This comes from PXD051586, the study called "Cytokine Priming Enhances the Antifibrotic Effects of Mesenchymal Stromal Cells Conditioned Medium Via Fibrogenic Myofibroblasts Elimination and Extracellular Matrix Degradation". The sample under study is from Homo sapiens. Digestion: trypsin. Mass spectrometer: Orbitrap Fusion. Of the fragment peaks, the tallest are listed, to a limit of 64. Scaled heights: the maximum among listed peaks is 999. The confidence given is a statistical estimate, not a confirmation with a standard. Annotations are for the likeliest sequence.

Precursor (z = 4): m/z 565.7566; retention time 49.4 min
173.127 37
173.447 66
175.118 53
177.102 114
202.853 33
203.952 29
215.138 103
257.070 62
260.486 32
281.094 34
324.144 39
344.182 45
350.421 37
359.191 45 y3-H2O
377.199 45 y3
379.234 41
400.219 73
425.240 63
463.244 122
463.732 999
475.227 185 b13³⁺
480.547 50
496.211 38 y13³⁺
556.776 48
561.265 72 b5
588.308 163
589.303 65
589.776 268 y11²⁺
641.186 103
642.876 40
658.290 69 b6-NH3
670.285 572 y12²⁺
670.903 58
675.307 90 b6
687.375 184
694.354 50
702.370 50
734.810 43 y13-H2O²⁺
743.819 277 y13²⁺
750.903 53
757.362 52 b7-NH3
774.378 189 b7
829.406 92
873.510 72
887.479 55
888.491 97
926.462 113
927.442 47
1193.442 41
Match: SKIC(cm)ANVFC(cm)GAGREC(cm)AVTEK 90%
Modified residues: carboxymethylation on C4, carboxymethylation on C9 and carboxymethylation on C15
Elemental formula: C92H150N26O34S3
Calculated monoisotopic mass: 2258.9970 Da
Error: +0.1 ppm
Backbone bonds with an ion: 7 of 19
Species: Homo sapiens
Measured neutral mass: 2258.997 Da
Order taken from the database: S1-A5, G10-R13, E14-V17, T18-K20